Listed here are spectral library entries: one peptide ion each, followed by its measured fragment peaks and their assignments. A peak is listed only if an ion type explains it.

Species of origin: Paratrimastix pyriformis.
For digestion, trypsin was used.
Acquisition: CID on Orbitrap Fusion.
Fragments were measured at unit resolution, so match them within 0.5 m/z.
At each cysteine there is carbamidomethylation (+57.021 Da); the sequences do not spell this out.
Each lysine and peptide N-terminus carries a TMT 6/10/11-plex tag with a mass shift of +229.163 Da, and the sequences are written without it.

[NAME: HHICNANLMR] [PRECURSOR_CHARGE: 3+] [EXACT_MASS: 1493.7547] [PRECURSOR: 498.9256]
mass=175.22;height=12 = y1
mass=252.71;height=56 = b2^2
mass=306.27;height=11 = y2
mass=309.36;height=58 = b3^2
mass=339.27;height=11 = a1
mass=367.33;height=91 = b1
mass=368.29;height=14 = b1 M+1
mass=389.31;height=41 = b4^2
mass=419.21;height=8 = y3
mass=439.84;height=29 = y7^2
mass=446.45;height=42 = b5^2
mass=476.35;height=33 = a2
mass=481.91;height=40 = b6^2
mass=493.27;height=66 = prec-18^3
mass=504.30;height=79 = b2
mass=505.24;height=19 = b2 M+1
mass=533.28;height=32 = y4
mass=534.32;height=9 = y4 M+1
mass=538.94;height=33 = b7^2
mass=564.64;height=19 = y9^2
mass=595.59;height=42 = b8^2
mass=604.24;height=31 = y5
mass=605.35;height=9 = y5 M+1
mass=617.38;height=22 = b3
mass=618.46;height=6 = b3 M+1
mass=661.04;height=11 = b9^2
mass=718.39;height=82 = y6
mass=719.54;height=24 = y6 M+1
mass=861.38;height=10 = y7-17
mass=878.34;height=100 = y7
mass=879.50;height=51 = y7 M+1
mass=991.44;height=7 = y8
$$$$
Posterior probability: 0.99

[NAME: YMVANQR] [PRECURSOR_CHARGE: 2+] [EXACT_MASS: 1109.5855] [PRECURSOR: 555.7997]
mass=175.11;height=15 = y1
mass=286.23;height=8 = y2-17
mass=303.25;height=7 = y2
mass=365.22;height=23 = a1
mass=393.26;height=47 = b1
mass=394.24;height=4 = b1 M+1
mass=400.27;height=11 = y3-17
mass=417.18;height=6 = y3
mass=488.28;height=25 = y4
mass=496.23;height=5 = a2
mass=524.14;height=81 = b2
mass=547.06;height=79 = prec-18^2
mass=587.29;height=34 = y5
mass=595.26;height=9 = a3
mass=623.32;height=100 = b3
mass=624.47;height=3 = b3 M+1
mass=694.33;height=83 = b4
mass=695.40;height=4 = b4 M+1
mass=718.39;height=81 = y6
mass=780.42;height=5 = a5
mass=808.39;height=45 = b5
mass=908.50;height=8 = a6
mass=936.49;height=42 = b6
$$$$
Posterior probability: 0.99

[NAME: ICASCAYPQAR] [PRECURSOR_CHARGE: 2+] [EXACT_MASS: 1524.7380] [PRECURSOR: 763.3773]
mass=315.40;height=12 = a1
mass=343.33;height=19 = b1
mass=454.34;height=18 = y4-17
mass=471.31;height=31 = y4
mass=475.23;height=4 = a2
mass=503.29;height=19 = b2
mass=546.29;height=4 = a3
mass=574.33;height=11 = b3
mass=633.32;height=3 = a4
mass=634.23;height=14 = y5
mass=661.32;height=10 = b4
mass=705.32;height=10 = y6
mass=754.52;height=22 = prec-18^2
mass=793.35;height=3 = a5
mass=821.37;height=11 = b5
mass=864.37;height=3 = a6
mass=865.37;height=12 = y7
mass=892.42;height=43 = b6
mass=952.55;height=24 = y8
mass=1023.64;height=26 = y9
mass=1027.56;height=12 = a7
mass=1037.49;height=1 = b7-18
mass=1055.67;height=100 = b7
mass=1166.51;height=3 = y10-17
mass=1183.55;height=78 = y10
mass=1184.70;height=11 = y10 M+1
mass=1280.66;height=7 = b9
mass=1281.55;height=1 = b9 M+1
mass=1351.76;height=12 = b10
$$$$
Posterior probability: 0.99

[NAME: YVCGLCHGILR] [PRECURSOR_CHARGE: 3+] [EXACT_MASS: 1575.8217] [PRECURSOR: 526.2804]
mass=175.09;height=10 = y1
mass=298.28;height=24 = y5^2
mass=378.17;height=10 = y6^2
mass=401.24;height=11 = y3
mass=458.30;height=48 = y4
mass=459.35;height=10 = y4 M+1
mass=463.38;height=9 = y8^2
mass=492.30;height=17 = b2
mass=560.18;height=19 = b7^2
mass=588.71;height=34 = b8^2
mass=595.34;height=46 = y5
mass=645.02;height=100 = b9^2
mass=702.08;height=14 = b10^2
mass=755.35;height=26 = y6
mass=822.41;height=40 = b5
mass=982.53;height=12 = b6
$$$$
Posterior probability: 0.99

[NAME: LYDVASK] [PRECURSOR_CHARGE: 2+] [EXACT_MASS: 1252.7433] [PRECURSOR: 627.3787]
mass=315.28;height=13 = a1
mass=343.25;height=24 = b1
mass=376.33;height=14 = y1
mass=463.30;height=30 = y2
mass=478.36;height=4 = a2
mass=506.32;height=17 = b2
mass=507.26;height=3 = b2 M+1
mass=534.32;height=34 = y3
mass=616.43;height=6 = y4-17
mass=618.36;height=23 = prec-18^2
mass=621.31;height=100 = b3
mass=622.30;height=4 = b3 M+1
mass=633.36;height=43 = y4
mass=634.29;height=3 = y4 M+1
mass=720.39;height=22 = b4
mass=731.50;height=2 = y5-17
mass=748.44;height=24 = y5
mass=791.47;height=14 = b5
mass=878.45;height=8 = b6
mass=879.53;height=3 = b6 M+1
mass=911.60;height=52 = y6
$$$$
Posterior probability: 0.99